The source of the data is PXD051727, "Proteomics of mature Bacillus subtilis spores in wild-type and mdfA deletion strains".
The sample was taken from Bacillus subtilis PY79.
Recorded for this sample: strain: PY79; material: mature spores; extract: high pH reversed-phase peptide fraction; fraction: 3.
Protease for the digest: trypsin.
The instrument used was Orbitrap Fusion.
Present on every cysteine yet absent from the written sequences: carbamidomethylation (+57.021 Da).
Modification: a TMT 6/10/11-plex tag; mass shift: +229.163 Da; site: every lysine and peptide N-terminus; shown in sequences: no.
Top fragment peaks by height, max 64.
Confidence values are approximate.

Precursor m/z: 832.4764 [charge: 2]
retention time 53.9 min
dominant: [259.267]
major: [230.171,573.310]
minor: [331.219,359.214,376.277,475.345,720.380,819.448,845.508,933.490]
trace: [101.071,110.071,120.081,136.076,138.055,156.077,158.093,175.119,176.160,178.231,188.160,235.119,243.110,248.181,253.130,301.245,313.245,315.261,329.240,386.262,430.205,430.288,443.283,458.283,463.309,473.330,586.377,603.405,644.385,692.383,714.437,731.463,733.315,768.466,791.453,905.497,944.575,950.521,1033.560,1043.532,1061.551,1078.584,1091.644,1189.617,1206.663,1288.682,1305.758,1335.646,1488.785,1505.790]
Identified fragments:
230.171,whole tag
573.310,b3
376.277,y1
720.380,b4
359.214,b1
819.448,b5
933.490,b6
331.219,a1
845.508,y5
475.345,y2
458.283,b2
603.405,y3
1061.551,b7
1189.617,b8
692.383,a4
1091.644,y7
731.463,y4
120.081,immonium F
791.453,a5
430.288,a2
1288.682,b9
944.575,y6
714.437,y4-17
1206.663,y8
1033.560,a7
586.377,y3-17
905.497,a6
101.071,immonium Q
1043.532,b7-18
Sequences that fit: {"EVDFVNQQVK": "99%"}
Formula: C69[13C]8H124N16[15N]2O22; Share of listed intensity explained: 52%; Cleavages seen: 9 of 9; Measured neutral mass: 1662.938 Da; Order not fixed by the main ion series: none